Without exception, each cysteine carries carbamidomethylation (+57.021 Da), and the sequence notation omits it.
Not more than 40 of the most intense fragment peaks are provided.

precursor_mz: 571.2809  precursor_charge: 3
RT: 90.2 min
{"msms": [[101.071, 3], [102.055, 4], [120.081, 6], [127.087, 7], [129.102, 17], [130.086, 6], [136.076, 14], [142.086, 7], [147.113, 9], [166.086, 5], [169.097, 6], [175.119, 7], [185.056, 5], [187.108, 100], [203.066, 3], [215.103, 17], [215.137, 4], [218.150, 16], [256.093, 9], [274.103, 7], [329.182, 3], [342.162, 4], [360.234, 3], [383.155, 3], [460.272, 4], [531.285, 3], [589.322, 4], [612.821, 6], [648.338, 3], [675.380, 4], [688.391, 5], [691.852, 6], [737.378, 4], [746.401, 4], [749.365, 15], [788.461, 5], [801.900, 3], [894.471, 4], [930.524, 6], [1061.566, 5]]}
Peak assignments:
147.11 y1 +K
218.15 y2 +A
460.27 y4 +LQ[Deamidated]
589.32 y5 +E
688.39 y6 +V
930.52 y8 +NK
1061.57 y9 +M
531.29 y9^2
612.82 y10^2 +Y
648.34 y11^2 +A
691.85 y12^2 +S
749.37 y13^2 +D
215.10 b2 +DV
129.10 y1-H2O
130.09 y1-NH3
329.18 y3-H2O
187.11 a2
185.06 internal DS-H2O
203.07 internal DS
256.09 internal DSA-H2O
274.10 internal DSA
102.06 imm(E)
136.08 imm(Y)
ID: DVDSAYMNKVELQ[Deamidated]AK
How sure: 0.99
Alternative assignments: none
Mods: deamidation on Q13
Monoisotopic mass: 1710.8135 Da
Bonds covered: 11 of 14
Protein: Keratin, type II cytoskeletal 3 (KRT3, P12035)
Species: Homo sapiens

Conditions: In terms of species, the sample is from Homo sapiens. Sample conditions: strain: primary erythroid progenitor (CFU-E) cells; material: whole cell lysate; clinical group: healthy donor; treatment: unstimulated, growth factor deprived; method: label-free LC-MS/MS, Q Exactive. The peptides result from digestion with trypsin. For these spectra the fragmentation method was HCD.